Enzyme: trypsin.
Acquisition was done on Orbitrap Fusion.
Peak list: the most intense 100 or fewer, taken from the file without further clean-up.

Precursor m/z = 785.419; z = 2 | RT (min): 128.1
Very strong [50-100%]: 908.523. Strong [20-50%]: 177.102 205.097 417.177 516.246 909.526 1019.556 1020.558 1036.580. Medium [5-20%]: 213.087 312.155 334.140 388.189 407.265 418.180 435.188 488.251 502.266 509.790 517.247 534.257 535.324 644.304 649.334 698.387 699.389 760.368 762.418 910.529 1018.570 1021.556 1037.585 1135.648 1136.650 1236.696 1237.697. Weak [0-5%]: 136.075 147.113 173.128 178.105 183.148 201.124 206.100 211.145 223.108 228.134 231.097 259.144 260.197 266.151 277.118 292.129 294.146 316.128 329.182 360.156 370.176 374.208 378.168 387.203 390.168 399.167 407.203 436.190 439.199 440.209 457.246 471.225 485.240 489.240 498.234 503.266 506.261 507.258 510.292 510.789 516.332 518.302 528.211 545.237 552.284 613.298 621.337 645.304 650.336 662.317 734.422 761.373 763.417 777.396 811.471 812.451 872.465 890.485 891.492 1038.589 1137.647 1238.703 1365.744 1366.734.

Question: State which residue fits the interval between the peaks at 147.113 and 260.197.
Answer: Delta = 113.084; match: leucine or isoleucine (L/I) (residue mass 113.084).

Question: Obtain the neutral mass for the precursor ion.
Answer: The expression (m/z − 1.00728) × 2 evaluates to 1568.823 Da.

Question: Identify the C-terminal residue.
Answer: Lysine (K)

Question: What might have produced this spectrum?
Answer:
  GFETVQPIYQFLK - 99%

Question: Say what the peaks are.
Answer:
y1: 147.113
y2: 260.197
y3: 407.265
y4: 535.324
y5: 698.387
y6: 811.471
y7: 908.523
y8: 1036.580
y9: 1135.648
y10: 1236.696
y11: 1365.744
b2: 205.097
b3: 334.140
b4: 435.188
b5: 534.257
b6: 662.317
y4-17: 518.302
y8-17: 1019.556
b3-18: 316.128
b4-18: 417.177
b5-18: 516.246
b6-18: 644.304
a2: 177.102
a5: 506.261
int. TV-28: 173.128
int. PI-28: 183.148
int. TV: 201.124
int. PI: 211.145
int. ET-18: 213.087
int. VQ: 228.134
int. ET: 231.097
int. FE: 277.118
int. YQ: 292.129
int. TVQ: 329.182
int. FET-18: 360.156
int. PIY: 374.208
int. FET: 378.168
int. YQF: 439.199
int. QPIY: 502.266
int. IYQF: 552.284
int. PIYQF: 649.334
int. PIYQFL: 762.418
imm(Y): 136.075
a2 13C: 178.105
b2 13C: 206.100
b4-18 13C: 418.180
b4 13C: 436.190
int. QPIY 13C: 503.266
b5-18 13C: 517.247
b6-18 13C: 645.304
int. PIYQF 13C: 650.336
y5 13C: 699.389
int. PIYQFL 13C: 763.417
y7 13C: 909.526
y7 13C2: 910.529
y8-17 13C: 1020.558
y8-17 13C2: 1021.556
y8 13C: 1037.585
y8 13C2: 1038.589
y9 13C: 1136.650
y9 13C2: 1137.647
y10 13C: 1237.697
y10 13C2: 1238.703

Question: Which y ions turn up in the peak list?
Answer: y1, y2, y3, y4, y5, y6, y7, y8, y9, y10 and y11.

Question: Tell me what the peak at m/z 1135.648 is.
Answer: The peak at m/z 1135.648 comes from y9, that is, the last 9 residues (VQPIYQFLK), charge 1+.

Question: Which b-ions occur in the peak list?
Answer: b2, b3, b4, b5 and b6.

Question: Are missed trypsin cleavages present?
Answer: There are none.